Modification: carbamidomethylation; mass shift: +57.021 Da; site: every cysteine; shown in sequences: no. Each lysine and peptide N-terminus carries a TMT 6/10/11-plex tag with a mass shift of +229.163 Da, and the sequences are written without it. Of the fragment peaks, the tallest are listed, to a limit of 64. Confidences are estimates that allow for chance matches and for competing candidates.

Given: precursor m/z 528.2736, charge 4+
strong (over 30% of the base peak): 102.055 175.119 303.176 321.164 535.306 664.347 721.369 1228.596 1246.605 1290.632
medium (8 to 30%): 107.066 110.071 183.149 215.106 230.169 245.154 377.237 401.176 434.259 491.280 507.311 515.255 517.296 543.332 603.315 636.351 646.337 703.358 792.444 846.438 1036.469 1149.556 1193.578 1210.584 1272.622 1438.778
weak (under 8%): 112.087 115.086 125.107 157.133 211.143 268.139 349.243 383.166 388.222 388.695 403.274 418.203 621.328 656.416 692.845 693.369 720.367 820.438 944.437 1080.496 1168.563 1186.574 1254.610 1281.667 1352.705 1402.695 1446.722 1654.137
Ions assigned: 102.06 imm. E; 112.09 imm. R-NH3; 175.12 y1; 183.15 internal-PI-CO; 211.14 internal-PI; 230.17 tag ion; 303.18 y3; 349.24 a1; 377.24 b1; 401.18 y4-NH3; 418.20 y4; 434.26 b2; 507.31 a3; 515.26 y5; 517.30 b3-H2O; 535.31 b3; 636.35 a4; 646.34 b4-H2O; 664.35 b4; 703.36 b5-H2O; 721.37 b5; 792.44 a6; 820.44 b6; 1080.50 y10; 1193.58 y11; 1272.62 y12-H2O; 1290.63 y12; 1446.72 y14
Candidate: FGTEGVPIATIIEPDGAR with a calcium ion in place of two protons (+37.947 Da) (unlocalised) 90%
Protein: Cation-transporting P-type ATPase N-terminal domain-containing protein (NEMVEDRAFT_v1g166011, A7S3I0) | Location: 1046-1063 | Protein's organism: Nematostella vectensis | Observed mass: 2109.065 Da

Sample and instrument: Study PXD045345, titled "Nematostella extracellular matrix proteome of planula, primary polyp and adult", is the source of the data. Organism: Nematostella vectensis. Sample details: material: decellularized mesoglea (extracellular matrix). Digestion was done with trypsin. Analysis was carried out on Q Exactive.